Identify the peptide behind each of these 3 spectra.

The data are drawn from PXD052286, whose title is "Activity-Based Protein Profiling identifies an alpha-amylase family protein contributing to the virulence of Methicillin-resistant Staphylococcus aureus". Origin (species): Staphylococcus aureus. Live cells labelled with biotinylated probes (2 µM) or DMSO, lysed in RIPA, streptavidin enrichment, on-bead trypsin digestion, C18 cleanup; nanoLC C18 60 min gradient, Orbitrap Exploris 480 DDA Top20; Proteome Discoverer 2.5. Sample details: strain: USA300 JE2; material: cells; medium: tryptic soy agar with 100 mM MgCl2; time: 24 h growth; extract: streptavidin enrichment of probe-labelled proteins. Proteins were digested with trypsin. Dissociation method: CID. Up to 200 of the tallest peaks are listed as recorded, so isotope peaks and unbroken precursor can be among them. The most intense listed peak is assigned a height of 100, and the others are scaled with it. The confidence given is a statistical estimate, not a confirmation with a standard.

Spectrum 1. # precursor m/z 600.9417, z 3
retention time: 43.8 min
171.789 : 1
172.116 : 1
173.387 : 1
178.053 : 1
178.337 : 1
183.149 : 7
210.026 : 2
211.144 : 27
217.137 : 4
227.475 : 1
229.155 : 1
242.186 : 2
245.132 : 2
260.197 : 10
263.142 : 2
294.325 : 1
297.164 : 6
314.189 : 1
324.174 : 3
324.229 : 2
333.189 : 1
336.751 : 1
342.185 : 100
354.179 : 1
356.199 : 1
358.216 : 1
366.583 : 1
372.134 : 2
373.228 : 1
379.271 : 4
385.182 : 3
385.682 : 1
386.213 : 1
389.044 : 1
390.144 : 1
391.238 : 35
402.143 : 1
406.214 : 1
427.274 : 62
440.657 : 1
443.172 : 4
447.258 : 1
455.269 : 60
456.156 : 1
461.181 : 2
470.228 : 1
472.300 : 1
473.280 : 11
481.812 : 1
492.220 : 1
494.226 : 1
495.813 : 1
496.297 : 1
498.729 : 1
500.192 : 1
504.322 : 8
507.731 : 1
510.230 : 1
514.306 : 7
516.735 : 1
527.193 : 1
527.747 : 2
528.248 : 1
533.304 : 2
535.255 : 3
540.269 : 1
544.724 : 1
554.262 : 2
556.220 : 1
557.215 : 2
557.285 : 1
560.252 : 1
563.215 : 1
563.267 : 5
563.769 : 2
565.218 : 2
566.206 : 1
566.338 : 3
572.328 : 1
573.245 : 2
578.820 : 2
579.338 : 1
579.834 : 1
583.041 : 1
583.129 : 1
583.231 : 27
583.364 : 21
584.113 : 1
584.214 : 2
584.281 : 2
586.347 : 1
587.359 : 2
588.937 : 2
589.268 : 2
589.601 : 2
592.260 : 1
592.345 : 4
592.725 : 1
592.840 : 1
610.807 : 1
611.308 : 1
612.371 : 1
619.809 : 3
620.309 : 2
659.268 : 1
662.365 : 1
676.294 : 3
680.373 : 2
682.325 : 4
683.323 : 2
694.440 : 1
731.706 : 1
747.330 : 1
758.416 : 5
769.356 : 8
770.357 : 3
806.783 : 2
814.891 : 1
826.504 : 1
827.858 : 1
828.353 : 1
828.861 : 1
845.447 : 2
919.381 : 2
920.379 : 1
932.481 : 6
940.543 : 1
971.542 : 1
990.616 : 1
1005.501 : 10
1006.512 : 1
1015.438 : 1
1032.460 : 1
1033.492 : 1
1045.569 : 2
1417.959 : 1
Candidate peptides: {"GDENFIADGLSFEQMK": "high, 90%"}
PTMs: none | Molecular formula: C78H117N19O28S | Calculated mass: 1799.8036 Da | Protein match: Glycine--tRNA ligase (glyQS, P67034) | Position in protein: 112-127 | Species: Staphylococcus aureus
Labelled peaks:
| m/z | ion |
|---|---|
| 769.356 | y6 |
| 563.267 | y10^2+ |
| 682.325 | y5 |
| 385.182 | y6^2+ |
| 770.357 | y6 isotope |
| 676.294 | b6 |
| 619.809 | y11^2+ |
| 535.255 | y4 |
| 563.769 | y10^2+ isotope |
| 554.262 | y10-18^2+ |
| 683.323 | y5 isotope |
| 919.381 | b9 |
| 620.309 | y11^2+ isotope |
| 527.747 | y9^2+ |
| 659.268 | b6-17 |
| 920.379 | b9 isotope |
| 563.215 | b5 |
| 528.248 | y9^2+ isotope |
| 610.807 | y11-18^2+ |
| 406.214 | y3 |
| 747.330 | b7 |
| 611.308 | y11-18^2+ isotope |
| 1032.460 | b10 |
| 1015.438 | b10-17 |
| 814.891 | y14^2+ |
| 385.682 | y6^2+ isotope |

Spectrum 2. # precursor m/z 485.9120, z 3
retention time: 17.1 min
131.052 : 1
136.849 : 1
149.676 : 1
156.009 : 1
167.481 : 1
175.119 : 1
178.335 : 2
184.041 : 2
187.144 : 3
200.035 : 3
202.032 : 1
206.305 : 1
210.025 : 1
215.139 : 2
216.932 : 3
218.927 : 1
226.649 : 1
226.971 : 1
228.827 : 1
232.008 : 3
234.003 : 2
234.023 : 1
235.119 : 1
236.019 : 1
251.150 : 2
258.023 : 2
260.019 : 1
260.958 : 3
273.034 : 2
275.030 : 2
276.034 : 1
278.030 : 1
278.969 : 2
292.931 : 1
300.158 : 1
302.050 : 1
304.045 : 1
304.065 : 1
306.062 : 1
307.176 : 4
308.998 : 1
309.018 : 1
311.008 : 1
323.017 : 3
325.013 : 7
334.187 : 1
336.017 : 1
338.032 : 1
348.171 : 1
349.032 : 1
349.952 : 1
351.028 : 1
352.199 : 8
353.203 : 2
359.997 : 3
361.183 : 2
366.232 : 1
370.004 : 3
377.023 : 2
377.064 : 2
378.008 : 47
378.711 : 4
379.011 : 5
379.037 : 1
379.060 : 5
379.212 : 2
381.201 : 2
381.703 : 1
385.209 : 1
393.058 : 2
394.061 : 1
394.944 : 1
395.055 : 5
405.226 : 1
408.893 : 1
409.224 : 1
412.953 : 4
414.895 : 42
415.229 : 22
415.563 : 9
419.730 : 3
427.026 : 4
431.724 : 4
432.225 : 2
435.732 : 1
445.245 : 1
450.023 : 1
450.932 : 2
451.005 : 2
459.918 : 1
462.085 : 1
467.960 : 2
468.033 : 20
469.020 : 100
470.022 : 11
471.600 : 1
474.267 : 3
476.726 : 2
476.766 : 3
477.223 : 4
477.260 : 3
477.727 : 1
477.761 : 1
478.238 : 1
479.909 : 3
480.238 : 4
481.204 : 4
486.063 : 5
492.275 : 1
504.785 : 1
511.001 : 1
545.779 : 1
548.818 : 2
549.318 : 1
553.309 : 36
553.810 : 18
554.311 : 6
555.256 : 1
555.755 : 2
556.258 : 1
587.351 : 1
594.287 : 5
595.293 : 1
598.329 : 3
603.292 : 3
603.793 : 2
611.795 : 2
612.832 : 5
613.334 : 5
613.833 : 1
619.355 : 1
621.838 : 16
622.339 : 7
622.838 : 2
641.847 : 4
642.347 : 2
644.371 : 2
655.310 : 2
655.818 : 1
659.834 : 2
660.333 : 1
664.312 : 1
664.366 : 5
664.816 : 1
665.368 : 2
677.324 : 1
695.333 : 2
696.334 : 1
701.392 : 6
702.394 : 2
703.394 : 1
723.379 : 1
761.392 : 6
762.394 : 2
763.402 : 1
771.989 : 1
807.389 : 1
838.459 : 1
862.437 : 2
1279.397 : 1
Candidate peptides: {"HLDDITYNHLSK": "high, 90%"}
PTMs: none | Molecular formula: C64H98N18O21 | Calculated mass: 1454.7154 Da
Labelled peaks:
| m/z | ion |
|---|---|
| 761.392 | y6 |
| 594.287 | b5 |
| 480.238 | prec-17^3+ |
| 481.204 | b4 |
| 431.724 | y7^2+ |
| 479.909 | prec-18^3+ |
| 603.292 | y10^2+ |
| 598.329 | y5 |
| 659.834 | y11^2+ |
| 655.310 | b11^2+ |
| 762.394 | y6 isotope |
| 695.333 | b6 |
| 862.437 | y7 |
| 603.793 | y10^2+ isotope |
| 555.755 | b9^2+ isotope |
| 611.795 | b10^2+ |
| 381.201 | y6^2+ |
| 251.150 | b2 |
| 432.225 | y7^2+ isotope |
| 555.256 | b9^2+ |
| 348.171 | b6^2+ |
| 660.333 | y11^2+ isotope |
| 545.779 | y9^2+ |
| 677.324 | b6-18 |
| 595.293 | b5 isotope |
| 655.818 | b11^2+ isotope |
| 381.703 | y6^2+ isotope |
| 556.258 | b9^2+ 2nd isotope |
| 696.334 | b6 isotope |
| 763.402 | y6 2nd isotope |

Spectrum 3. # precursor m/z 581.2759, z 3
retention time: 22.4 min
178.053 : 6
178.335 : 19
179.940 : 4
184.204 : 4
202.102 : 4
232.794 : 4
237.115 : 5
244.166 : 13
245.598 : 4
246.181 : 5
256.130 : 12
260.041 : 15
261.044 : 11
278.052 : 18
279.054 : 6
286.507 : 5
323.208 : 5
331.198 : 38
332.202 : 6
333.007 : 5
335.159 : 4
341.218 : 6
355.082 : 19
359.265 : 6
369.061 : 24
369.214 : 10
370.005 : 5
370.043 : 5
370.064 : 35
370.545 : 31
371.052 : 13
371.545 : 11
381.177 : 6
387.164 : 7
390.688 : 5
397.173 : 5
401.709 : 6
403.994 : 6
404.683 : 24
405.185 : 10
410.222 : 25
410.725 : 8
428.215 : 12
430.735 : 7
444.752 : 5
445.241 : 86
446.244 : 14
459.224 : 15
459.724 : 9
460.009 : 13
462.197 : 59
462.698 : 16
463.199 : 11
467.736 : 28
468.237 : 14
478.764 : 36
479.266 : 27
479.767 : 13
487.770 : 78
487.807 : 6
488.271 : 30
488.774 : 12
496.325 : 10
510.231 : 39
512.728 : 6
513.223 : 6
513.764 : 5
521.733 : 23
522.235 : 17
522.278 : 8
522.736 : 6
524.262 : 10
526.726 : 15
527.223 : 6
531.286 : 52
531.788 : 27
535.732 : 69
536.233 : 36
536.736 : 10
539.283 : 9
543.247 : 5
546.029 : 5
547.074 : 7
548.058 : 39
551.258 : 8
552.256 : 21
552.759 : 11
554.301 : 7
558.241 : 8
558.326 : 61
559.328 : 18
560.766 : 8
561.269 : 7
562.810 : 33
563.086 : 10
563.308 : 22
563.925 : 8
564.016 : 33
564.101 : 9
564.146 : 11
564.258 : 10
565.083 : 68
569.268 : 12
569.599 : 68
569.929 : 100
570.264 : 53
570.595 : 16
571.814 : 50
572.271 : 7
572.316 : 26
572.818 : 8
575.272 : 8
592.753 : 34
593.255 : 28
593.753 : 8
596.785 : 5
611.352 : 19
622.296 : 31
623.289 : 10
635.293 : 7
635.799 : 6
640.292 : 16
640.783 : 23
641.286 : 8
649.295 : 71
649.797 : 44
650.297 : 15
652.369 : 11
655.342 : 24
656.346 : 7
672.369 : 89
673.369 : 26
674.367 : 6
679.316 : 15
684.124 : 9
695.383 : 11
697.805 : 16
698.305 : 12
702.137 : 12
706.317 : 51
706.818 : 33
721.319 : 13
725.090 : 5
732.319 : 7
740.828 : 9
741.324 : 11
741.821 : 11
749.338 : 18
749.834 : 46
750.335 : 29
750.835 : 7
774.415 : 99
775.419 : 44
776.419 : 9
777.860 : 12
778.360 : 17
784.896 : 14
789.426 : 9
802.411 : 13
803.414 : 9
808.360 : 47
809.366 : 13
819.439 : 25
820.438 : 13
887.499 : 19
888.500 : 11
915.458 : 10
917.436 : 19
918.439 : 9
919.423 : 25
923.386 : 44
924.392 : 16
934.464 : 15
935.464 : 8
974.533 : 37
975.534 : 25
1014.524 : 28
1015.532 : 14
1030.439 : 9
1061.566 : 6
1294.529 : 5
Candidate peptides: {"NIHDAAGEDFNINSPK": "very high, 99%"}
PTMs: none | Molecular formula: C74H112N22O27 | Calculated mass: 1740.8067 Da
Labelled peaks:
| m/z | ion |
|---|---|
| 672.369 | y6 |
| 445.241 | y4 |
| 649.295 | b12^2+ |
| 535.732 | b10^2+ |
| 558.326 | y5 |
| 462.197 | b9^2+ |
| 706.317 | b13^2+ |
| 808.360 | b8 |
| 749.834 | b14^2+ |
| 649.797 | b12^2+ isotope |
| 923.386 | b9 |
| 331.198 | y3 |
| 536.233 | b10^2+ isotope |
| 592.753 | b11^2+ |
| 706.818 | b13^2+ isotope |
| 622.296 | b6 |
| 750.335 | b14^2+ isotope |
| 593.255 | b11^2+ isotope |
| 467.736 | y8^2+ |
| 673.369 | y6 isotope |
| 819.439 | y7 |
| 410.222 | y7^2+ |
| 404.683 | b8^2+ |
| 655.342 | y6-17 |
| 640.783 | b12-17^2+ |
| 552.256 | y10-17^2+ |
| 917.436 | y8-17 |
| 749.338 | y14-17^2+ |
| 559.328 | y5 isotope |
| 924.392 | b9 isotope |
| 697.805 | b13-17^2+ |
| 462.698 | b9^2+ isotope |
| 640.292 | b12-18^2+ |
| 650.297 | b12^2+ 2nd isotope |
| 679.316 | b7 |
| 934.464 | y8 |
| 459.224 | y8-17^2+ |
| 526.726 | b10-18^2+ |
| 446.244 | y4 isotope |
| 468.237 | y8^2+ isotope |
| 244.166 | y2 |
| 809.366 | b8 isotope |
| 820.438 | y7 isotope |
| 802.411 | y7-17 |
| 698.305 | b13-17^2+ isotope |
| 428.215 | y4-17 |
| 741.821 | b14-17^2+ isotope |
| 552.759 | y10-17^2+ isotope |
| 741.324 | b14-17^2+ |
| 463.199 | b9^2+ 2nd isotope |
| 405.185 | b8^2+ isotope |
| 536.736 | b10^2+ 2nd isotope |
| 623.289 | y12-17^2+ |
| 740.828 | b14-18^2+ |
| 459.724 | y8-17^2+ isotope |
| 803.414 | y7-17 isotope |
| 918.439 | y8-17 isotope |
| 935.464 | y8 isotope |
| 410.725 | y7^2+ isotope |
| 575.272 | prec-18^3+ |
| 551.258 | b5 |
| 641.286 | b12-17^2+ isotope |
| 560.766 | y10^2+ |
| 593.753 | b11^2+ 2nd isotope |
| 750.835 | b14^2+ 2nd isotope |
| 656.346 | y6-17 isotope |
| 561.269 | y10^2+ isotope |
| 401.709 | y7-17^2+ |
| 332.202 | y3 isotope |
| 674.367 | y6 2nd isotope |
| 527.223 | b10-18^2+ isotope |